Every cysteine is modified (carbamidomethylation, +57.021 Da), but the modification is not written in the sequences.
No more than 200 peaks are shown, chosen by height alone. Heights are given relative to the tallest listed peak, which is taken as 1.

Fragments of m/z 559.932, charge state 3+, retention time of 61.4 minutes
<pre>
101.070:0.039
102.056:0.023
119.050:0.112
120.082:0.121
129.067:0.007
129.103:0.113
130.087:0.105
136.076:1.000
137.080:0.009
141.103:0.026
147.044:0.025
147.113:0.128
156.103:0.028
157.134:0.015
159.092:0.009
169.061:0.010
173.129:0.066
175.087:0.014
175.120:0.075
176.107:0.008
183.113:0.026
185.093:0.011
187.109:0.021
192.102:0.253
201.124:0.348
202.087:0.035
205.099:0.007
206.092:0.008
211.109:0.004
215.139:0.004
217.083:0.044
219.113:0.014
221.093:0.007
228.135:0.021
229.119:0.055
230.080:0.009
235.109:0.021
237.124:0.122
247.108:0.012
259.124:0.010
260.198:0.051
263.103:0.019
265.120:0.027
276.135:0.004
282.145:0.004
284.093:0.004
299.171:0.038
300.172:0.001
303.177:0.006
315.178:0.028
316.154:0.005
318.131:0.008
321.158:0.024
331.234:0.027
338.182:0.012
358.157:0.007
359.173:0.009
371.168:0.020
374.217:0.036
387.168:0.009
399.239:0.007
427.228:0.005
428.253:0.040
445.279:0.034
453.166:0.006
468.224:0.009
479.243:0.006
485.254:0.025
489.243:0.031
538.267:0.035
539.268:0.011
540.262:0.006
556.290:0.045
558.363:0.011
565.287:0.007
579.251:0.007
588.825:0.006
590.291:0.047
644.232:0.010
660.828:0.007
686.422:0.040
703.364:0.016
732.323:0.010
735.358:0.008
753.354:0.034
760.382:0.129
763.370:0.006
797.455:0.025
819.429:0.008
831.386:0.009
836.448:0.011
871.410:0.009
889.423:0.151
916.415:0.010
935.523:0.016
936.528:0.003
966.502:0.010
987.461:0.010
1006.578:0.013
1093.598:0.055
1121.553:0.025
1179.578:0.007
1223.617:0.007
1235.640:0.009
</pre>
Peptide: SLDFVEAYYTDAQR (0.99)
Modifications: none; Share of listed intensity explained: 50%; Bond coverage: 10 of 13; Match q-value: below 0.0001; Protein: Cysteine desulfurase (HMPREF9195_01178, A0AA87TEW8); Location: 308-321; Precursor neutral mass: 1676.774 Da; Residues whose order the peaks leave open: S1-L2, F4-E6
Peak labels: 101.07 Imm-Q, 102.06 Imm-E, 120.08 Imm-F, 136.08 Imm-Y, 137.08 Imm-Y M+1, 173.13 a2, 175.12 y1, 183.11 b2-H2O, 201.12 b2, 217.08 int. TD, 235.11 int. AY, 237.12 int. YT-CO, 247.11 int. YT-H2O, 263.10 int. DF, 265.12 int. YT, 303.18 y2, 316.15 b3, 374.22 y3, 489.24 y4, 590.29 y5, 753.35 y6, 916.42 y7, 987.46 y8
Probable co-eluting peptide: DIEGFAFYR (2+, m/z 559.27): 229.12 b2, 338.18 y2, 485.25 y3, 556.29 y4, 703.36 y5, 760.38 y6, 889.42 y7

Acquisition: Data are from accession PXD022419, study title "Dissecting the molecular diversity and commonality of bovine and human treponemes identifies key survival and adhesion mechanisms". Sample conditions: material: cell pellet. The peptides come from proteins digested with trypsin. Data were collected on Q Exactive.